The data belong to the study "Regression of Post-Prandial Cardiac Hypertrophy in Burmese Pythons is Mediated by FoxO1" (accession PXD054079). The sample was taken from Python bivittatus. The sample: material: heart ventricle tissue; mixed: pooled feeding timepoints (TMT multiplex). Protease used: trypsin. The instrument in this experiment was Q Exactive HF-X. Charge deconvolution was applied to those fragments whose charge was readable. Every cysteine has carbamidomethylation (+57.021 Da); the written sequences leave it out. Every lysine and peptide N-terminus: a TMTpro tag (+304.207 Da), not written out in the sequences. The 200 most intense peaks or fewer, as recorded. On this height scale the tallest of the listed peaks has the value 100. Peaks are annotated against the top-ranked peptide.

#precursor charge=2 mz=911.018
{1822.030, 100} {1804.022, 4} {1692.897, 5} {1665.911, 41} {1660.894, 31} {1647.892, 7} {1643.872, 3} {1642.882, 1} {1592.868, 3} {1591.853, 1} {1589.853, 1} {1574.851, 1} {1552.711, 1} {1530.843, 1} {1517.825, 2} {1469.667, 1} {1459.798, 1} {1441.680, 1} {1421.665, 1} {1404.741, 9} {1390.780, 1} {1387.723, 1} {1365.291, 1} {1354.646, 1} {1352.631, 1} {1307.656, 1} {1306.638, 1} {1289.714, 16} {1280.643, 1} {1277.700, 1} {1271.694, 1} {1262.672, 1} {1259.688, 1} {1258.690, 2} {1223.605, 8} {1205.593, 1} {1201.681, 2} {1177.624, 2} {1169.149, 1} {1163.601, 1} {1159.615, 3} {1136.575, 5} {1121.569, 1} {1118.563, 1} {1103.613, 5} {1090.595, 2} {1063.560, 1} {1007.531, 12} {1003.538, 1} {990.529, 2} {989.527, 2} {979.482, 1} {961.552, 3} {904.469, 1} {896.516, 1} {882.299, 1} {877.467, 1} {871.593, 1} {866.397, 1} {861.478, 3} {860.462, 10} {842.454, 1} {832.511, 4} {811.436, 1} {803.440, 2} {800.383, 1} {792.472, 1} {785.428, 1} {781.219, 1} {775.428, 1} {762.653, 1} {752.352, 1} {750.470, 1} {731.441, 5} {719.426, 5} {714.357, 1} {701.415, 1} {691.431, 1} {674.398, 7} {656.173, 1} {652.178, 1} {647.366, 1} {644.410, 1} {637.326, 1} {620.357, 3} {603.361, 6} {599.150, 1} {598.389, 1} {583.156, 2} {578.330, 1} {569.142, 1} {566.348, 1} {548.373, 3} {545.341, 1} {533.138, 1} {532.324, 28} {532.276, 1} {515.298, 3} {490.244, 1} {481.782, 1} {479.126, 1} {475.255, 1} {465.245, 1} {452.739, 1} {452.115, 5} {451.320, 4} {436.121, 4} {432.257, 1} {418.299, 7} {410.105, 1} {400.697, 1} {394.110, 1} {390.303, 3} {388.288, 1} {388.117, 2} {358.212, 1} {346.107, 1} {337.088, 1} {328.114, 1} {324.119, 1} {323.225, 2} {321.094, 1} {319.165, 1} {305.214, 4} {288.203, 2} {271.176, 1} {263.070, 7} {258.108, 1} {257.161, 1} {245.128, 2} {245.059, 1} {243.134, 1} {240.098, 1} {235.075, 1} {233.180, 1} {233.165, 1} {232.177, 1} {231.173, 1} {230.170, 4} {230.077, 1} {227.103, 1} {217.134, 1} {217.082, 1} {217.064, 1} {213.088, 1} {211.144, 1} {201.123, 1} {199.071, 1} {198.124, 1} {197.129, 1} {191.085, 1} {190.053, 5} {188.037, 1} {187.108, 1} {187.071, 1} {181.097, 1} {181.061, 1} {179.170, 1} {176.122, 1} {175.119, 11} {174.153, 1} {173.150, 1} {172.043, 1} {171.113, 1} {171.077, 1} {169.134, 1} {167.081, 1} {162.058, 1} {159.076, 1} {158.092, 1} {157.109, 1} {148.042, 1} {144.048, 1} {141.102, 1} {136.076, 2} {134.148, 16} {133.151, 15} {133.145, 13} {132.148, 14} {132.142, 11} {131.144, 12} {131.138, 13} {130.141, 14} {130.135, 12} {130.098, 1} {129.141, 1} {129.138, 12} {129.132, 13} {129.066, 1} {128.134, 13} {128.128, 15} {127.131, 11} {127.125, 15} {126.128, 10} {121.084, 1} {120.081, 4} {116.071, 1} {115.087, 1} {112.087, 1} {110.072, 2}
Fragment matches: 112.087 (Imm-R-NH3), 126.128 (reporter ion), 127.125 (reporter ion), 127.131 (reporter ion), 128.128 (reporter ion), 128.134 (reporter ion), 129.132 (reporter ion), 129.138 (reporter ion), 129.141 (reporter ion), 130.135 (reporter ion), 130.141 (reporter ion), 131.138 (reporter ion), 131.144 (reporter ion), 132.142 (reporter ion), 132.148 (reporter ion), 133.145 (reporter ion), 133.151 (reporter ion), 134.148 (reporter ion), 157.109 (y1-H2O+), 158.092 (y1-NH3+), 175.119 (y1+), 176.122 (y1+ 13C), 257.161 (y2-NH3+), 305.214 (intact tag), 390.303 (a1+), 418.299 (b1+), 432.257 (y4+), 545.341 (y5+), 620.357 (b3+), 644.410 (y6+), 691.431 (a4+), 701.415 (b4-H2O+), 719.426 (b4+), 731.441 (y7+), 832.511 (b5+), 961.552 (b6+), 989.527 (y9+), 1090.595 (b7+), 1159.615 (b8-H2O+), 1177.624 (b8+), 1201.681 (y11+), 1258.690 (b9-H2O+), 1259.688 (b9-H2O+ 13C), 1271.694 (y12-NH3+)
Proposed peptide: IDSVIEESVLSAVR, probability 0.90
Elemental formula: C73[13C]7H138N18[15N]2O27
Calculated mass: 1820.0216 Da
Matched intensity: 39%
Cleavages seen: 10 of 13
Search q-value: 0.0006
From protein: A-kinase anchor protein 12 isoform X1 (AKAP12, A0A9F3QTQ0)
Position in protein: 2102-2115